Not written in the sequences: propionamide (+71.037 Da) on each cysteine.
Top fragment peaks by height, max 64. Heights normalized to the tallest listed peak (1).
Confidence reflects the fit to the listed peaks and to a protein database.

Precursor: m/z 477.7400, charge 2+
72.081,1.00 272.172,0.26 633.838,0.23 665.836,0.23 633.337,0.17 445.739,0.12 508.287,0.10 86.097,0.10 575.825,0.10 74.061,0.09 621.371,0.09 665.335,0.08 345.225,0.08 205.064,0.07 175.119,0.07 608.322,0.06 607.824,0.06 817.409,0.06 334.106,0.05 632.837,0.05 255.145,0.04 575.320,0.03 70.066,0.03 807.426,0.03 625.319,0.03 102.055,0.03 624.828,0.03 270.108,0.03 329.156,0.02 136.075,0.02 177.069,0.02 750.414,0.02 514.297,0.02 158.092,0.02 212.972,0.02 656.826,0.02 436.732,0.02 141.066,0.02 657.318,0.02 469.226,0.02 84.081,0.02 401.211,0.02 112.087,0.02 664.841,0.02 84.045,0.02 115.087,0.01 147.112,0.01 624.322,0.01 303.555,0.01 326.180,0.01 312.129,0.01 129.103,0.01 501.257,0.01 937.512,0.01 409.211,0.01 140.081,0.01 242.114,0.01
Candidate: M[Oxidation]GELYGLR
Estimated probability: 99%
Modified residues: oxidation on M1
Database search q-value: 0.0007
Order taken from the database: M1-G2, G6-L7
Peak identities: y1 (175.12), y3 (345.23), y4 (508.29), y5 (621.37), y6 (750.41), b2 (205.06), b3 (334.11), y1-NH3 (158.09), b2-CH4SO (141.07), b3-CH4SO (270.11), a2 (177.07), parent-CH4SO²⁺ (445.74), parent-NH3²⁺ (469.23), imm. E-H2O (84.05), imm. L/I (86.10), imm. E (102.06), imm. R-NH3 (112.09), imm. Y (136.08)

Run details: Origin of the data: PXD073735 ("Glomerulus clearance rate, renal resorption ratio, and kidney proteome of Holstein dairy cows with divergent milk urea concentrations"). The sample was taken from Bos taurus. Conditions of this sample: strain: German Holstein; material: kidney cortex and medulla; medium: total mixed ration, 15% crude protein. Proteolysis: trypsin. MS/MS acquired on Q Exactive HF.